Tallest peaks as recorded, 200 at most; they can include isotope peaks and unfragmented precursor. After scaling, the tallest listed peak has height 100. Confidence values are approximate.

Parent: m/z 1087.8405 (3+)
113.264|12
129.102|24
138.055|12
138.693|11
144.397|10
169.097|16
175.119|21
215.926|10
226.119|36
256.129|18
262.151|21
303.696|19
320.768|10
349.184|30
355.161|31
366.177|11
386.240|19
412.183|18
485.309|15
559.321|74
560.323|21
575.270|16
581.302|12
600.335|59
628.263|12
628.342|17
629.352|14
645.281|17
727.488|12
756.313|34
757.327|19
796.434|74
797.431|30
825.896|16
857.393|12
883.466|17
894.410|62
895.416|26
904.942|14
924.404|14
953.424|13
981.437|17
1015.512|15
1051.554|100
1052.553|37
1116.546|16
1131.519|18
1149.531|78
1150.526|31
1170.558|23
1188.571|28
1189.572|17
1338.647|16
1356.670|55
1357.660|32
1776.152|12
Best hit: unassigned
Precursor neutral mass: 3260.500 Da

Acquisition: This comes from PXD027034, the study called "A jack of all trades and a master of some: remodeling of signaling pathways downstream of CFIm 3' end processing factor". The sample was obtained from Homo sapiens. The study examines the signalling pathways downstream of the mammalian 3' end processing factor CFIm. Human cell lines with siRNA knockdown or stable overexpression of CFIm25 (NUDT21) or CFIm68 (CPSF6) were profiled by multi-omics, including TMT-labelled proteome and phosphoproteome analysis. These runs are phosphopeptide-enriched TMT pools that each combine several conditions. Conditions of this sample: material: cultured cells (cell line). MS/MS acquired on Q Exactive HF.